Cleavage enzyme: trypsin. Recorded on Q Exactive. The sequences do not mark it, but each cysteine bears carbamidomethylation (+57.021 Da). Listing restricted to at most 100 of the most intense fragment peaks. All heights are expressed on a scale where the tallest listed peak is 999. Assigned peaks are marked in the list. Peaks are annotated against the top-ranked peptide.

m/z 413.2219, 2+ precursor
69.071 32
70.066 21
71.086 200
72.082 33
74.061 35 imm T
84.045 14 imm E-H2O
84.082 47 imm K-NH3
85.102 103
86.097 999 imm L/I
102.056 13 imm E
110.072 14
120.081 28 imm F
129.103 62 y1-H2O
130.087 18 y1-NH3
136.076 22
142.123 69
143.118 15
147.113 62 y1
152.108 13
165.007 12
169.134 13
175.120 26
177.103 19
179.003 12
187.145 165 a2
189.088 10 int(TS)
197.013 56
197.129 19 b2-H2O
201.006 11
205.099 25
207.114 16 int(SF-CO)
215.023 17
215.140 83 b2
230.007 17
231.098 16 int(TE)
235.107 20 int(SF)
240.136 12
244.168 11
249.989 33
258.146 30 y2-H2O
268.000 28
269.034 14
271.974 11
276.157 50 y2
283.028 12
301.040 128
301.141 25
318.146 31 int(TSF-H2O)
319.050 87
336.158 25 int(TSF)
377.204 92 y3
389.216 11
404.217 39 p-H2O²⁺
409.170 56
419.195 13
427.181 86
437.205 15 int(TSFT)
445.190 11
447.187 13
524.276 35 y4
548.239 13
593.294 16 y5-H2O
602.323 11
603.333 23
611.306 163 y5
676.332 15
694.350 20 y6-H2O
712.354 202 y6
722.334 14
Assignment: ITSFTEK (0.99)
PTMs: none; Chemical formula: C37H60N8O13; Cleavages seen: 6 of 6; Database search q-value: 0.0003